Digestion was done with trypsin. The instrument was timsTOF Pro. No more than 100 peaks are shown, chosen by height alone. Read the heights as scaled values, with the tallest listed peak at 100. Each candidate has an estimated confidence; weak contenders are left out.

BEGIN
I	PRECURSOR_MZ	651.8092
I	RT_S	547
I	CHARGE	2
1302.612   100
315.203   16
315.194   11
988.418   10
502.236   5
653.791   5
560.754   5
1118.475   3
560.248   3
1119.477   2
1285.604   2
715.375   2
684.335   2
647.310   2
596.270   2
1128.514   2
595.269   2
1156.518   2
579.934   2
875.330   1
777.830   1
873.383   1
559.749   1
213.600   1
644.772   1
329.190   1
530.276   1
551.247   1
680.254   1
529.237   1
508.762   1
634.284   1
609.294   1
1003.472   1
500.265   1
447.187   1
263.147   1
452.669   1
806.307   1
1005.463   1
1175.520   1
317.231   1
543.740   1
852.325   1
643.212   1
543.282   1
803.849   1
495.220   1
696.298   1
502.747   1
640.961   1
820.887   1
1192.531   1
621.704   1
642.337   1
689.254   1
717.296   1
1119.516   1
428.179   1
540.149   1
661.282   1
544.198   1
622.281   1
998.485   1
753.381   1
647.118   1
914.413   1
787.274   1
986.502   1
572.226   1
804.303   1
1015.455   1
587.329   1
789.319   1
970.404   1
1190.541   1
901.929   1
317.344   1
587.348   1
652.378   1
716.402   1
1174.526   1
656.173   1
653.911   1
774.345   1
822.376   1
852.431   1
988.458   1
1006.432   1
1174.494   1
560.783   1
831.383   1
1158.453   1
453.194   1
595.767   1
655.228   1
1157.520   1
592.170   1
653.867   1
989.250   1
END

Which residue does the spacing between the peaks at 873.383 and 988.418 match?
With a residue mass of 115.027, aspartate (D) matches the gap of 115.035.

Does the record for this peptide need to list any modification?
Reportable modification: yes; carbamidomethylation on C4.

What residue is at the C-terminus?
Lysine (K)

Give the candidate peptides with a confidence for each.
LADC(cam)QERDPAK, probability 0.99

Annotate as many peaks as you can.
1302.61 prec+
315.20 y3+
988.42 b8+
502.24 y8++
715.38 y6+
1128.51 a10+
595.27 y10++
1156.52 b10+
873.38 b7+
559.75 y9++
529.24 int. QERD
1003.47 y8+
717.30 b6+
970.40 b8-H2O+
595.77 y10++ iso1
1157.52 b10+ iso1

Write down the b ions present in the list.
b6, b7, b8 and b10.

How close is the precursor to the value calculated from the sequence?
From the calculated m/z, 651.8090, an error of +0.3 ppm follows.